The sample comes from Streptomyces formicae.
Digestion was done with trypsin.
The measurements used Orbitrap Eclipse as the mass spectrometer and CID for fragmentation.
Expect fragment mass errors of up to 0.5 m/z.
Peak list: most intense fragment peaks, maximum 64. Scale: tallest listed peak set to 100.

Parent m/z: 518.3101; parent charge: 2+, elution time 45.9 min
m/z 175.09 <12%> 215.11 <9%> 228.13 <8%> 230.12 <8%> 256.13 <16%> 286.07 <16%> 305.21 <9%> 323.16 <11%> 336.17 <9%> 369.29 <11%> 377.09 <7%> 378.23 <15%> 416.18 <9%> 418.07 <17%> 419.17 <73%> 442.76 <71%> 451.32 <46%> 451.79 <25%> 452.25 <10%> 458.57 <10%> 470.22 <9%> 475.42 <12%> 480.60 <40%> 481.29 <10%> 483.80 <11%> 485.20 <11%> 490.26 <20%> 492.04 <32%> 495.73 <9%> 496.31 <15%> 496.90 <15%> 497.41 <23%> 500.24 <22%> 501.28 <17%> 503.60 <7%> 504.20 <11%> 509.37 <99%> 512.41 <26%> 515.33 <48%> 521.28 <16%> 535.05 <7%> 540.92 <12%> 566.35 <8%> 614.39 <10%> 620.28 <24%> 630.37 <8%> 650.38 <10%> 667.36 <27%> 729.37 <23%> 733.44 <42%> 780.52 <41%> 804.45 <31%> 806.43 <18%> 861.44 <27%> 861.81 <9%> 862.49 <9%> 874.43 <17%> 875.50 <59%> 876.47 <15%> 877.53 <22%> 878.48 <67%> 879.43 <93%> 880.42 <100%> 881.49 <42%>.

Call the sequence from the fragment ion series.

At charge 2+, a precursor m/z of 518.3101 gives a neutral mass of 1034.606 Da.

Starting from water plus a proton (19.018), the y series reads from the C-terminus:
y1 175.09: +156.07 = R
y? 416.18: +241.09 = maybe L/I + Q; order not shown
y? 515.33: +99.15 = V
y? 630.37: +115.04 = D
Difference between MH+ and the last y ion: 405.24 = T with the terminal +304.21

b series from the N-terminal end, starting value H+ (1.007):
b2 521.28: +520.27 = maybe D + T, or E + S, after taking off the terminal +304.21; order not shown
b3 620.28: +99.00 = V
b4 733.44: +113.16 = L/I
b5 804.45: +71.01 = A
b6 861.44: +56.99 = G
The gap from the last b ion to the whole peptide (MH+, less water) is 156.16, which corresponds to R

Sequence matched: [TMTpro]-TDVIAGR (theoretical mass 1034.604 Da). The masses do not tell L from I, so that choice is not read from the ladders.

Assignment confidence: 0.90
Could also be: [TMTpro]-TDVLAGR [0.05]
Peak identities, taking the likeliest candidate:
y1 175.09
y2-NH3 215.11
a1 378.23
y4 416.18
p-H2O++ 509.37
y5 515.33
b2 521.28
b3 620.28
y6 630.37
b4 733.44
b5 804.45
b6 861.44